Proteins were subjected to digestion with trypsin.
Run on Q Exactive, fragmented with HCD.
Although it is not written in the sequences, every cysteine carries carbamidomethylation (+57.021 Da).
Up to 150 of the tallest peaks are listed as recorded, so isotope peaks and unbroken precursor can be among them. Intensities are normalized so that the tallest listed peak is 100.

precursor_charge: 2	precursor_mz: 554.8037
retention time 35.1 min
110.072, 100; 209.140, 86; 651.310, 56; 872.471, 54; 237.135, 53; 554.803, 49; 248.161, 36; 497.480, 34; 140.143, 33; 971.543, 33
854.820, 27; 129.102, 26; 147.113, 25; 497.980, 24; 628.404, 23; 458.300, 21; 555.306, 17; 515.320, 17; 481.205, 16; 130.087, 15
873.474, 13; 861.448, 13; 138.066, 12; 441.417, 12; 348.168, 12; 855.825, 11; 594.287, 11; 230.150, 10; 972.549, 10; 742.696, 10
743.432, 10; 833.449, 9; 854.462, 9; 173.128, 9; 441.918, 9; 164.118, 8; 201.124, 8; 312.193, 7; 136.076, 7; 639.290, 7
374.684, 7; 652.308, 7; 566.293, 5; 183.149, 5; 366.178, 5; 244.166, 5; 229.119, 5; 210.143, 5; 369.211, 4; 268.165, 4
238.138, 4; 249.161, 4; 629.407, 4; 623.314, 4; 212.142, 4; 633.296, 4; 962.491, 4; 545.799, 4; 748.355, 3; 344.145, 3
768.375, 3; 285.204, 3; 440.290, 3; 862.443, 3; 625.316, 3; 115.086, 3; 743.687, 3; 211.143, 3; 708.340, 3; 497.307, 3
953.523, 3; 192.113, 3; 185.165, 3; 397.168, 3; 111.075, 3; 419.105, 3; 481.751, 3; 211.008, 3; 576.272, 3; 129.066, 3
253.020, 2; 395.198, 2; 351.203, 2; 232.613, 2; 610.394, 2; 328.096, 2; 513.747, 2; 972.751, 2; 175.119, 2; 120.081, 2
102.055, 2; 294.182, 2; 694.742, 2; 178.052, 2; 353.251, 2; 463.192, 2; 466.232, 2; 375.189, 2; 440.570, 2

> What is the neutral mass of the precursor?
1107.593 Da, which is the difference m/z − 1.00728 multiplied by 2.

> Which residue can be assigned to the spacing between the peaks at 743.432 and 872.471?
Gap of 129.039 observed, consistent with residue mass 129.043 for glutamate (E).

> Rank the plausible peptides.
HVEDLGPLTK
Confidence in the match: 99%

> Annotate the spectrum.
147.113  y1+
248.161  y2+
458.300  y4+
515.320  y5+
628.404  y6+
743.432  y7+
872.471  y8+
971.543  y9+
237.135  b2+
366.178  b3+
481.205  b4+
594.287  b5+
651.310  b6+
374.684  b7++
861.448  b8+
962.491  b9+
481.751  b9++
129.102  y1-H2O+
130.087  y1-NH3+
230.150  y2-H2O+
440.290  y4-H2O+
497.307  y5-H2O+
249.161  y5-H2O++
610.394  y6-H2O+
854.462  y8-H2O+
953.523  y9-H2O+
348.168  b3-H2O+
463.192  b4-H2O+
576.272  b5-H2O+
633.296  b6-H2O+
209.140  a2+
566.293  a5+
623.314  a6+
833.449  a8+
545.799  parent-H2O++
554.803  parent++
183.149  int. PL-CO
201.124  int. VE-CO
211.143  int. PL
229.119  int. VE
268.165  int. LGP
294.182  int. PLT-H2O
312.193  int. PLT
344.145  int. VED
369.211  int. GPLT
102.055  immonium E
110.072  immonium H
111.075  immonium H iso1
210.143  a2+ iso1
238.138  b2+ iso1
375.189  b7++ iso1
555.306  parent++ iso1
629.407  y6+ iso1
652.308  b6+ iso1
873.474  y8+ iso1
972.549  y9+ iso1